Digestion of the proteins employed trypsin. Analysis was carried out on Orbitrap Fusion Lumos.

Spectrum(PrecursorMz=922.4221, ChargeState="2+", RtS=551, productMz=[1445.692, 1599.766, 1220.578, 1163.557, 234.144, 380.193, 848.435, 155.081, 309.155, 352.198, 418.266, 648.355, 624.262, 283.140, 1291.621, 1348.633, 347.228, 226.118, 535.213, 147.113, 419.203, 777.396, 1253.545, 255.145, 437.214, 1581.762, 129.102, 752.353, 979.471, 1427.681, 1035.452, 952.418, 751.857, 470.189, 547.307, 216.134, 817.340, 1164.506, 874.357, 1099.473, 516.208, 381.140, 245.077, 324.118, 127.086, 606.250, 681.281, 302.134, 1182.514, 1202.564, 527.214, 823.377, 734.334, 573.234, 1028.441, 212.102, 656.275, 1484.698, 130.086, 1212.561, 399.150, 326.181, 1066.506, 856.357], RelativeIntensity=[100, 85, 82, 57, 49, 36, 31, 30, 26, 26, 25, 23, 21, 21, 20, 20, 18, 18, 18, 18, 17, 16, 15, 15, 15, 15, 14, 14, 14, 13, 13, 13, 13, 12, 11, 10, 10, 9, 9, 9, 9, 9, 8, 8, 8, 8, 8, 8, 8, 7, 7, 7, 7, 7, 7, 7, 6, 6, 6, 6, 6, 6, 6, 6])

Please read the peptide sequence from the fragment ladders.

Given a precursor m/z of 922.4221 and a charge of 2+, the neutral mass equals 1842.830 Da.

The y ladder begins at 19.018 (water plus a proton) and is read from the C-terminus:
y1 147.113: +128.095 = K
y2 234.144: +87.031 = S
y3 347.228: +113.084 = L/I
y4 418.266: +71.038 = A
y5 547.307: +129.041 = E
y6 648.355: +101.048 = T
y7 777.396: +129.041 = E
y8 848.435: +71.039 = A
y9 979.471: +131.036 = M
y10 1066.506: +87.035 = S
y11 1163.557: +97.051 = P
y12 1220.578: +57.021 = G
y13 1291.621: +71.043 = A
y14 1348.633: +57.012 = G
y15 1445.692: +97.059 = P
y17 1599.766: +154.074 = a gap that fits G + P (order open)
Intact peptide (MH+) less the final y ion: 244.07 = a gap that fits D + E, or M(+15.99) + P (order open)

b series, N-terminal residue first, counted from a proton (1.007):
b2 245.077: +244.070 = a gap that fits D + E, or M(+15.99) + P (order open)
b4 399.150: +154.073 = a gap that fits G + P (order open)
b? 624.262: +225.112 = a gap that fits P + Q (order open)
b? 681.281: +57.019 = G

Partial sequence: (244.070 Da)(154.073 Da)PGAGPSMAETEALSK. L = Leu or Ile.

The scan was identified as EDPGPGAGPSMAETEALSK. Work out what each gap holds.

244.070: ED, 244.070 by calculation
154.073: PG, 154.074 by calculation
Peptide mass: 1842.831 Da (calculated).

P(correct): 99%
Fragment ions:
127.09: PG-CO internal
129.10: y1-H2O
130.09: y1-NH3
147.11: y1
155.08: PG internal
212.10: GPG internal
216.13: y2-H2O
226.12: PGA internal
234.14: y2
245.08: b2
283.14: GPGA internal
302.13: AET internal
309.16: PGPG internal
324.12: b3-H2O
347.23: y3
380.19: PGPGA internal
381.14: b4-H2O
399.15: b4
418.27: y4
437.21: PGPGAG internal
516.21: PSMAE internal
535.21: b6-H2O
547.31: y5
606.25: b7-H2O
624.26: b7
648.36: y6
681.28: b8
751.86: y16(2+)
752.35: y16(2+)+i
777.40: y7
848.44: y8
979.47: y9
1066.51: y10
1163.56: y11
1202.56: y12-H2O
1220.58: y12
1291.62: y13
1348.63: y14
1427.68: y15-H2O
1445.69: y15
1484.70: y16-H2O
1581.76: y17-H2O
1599.77: y17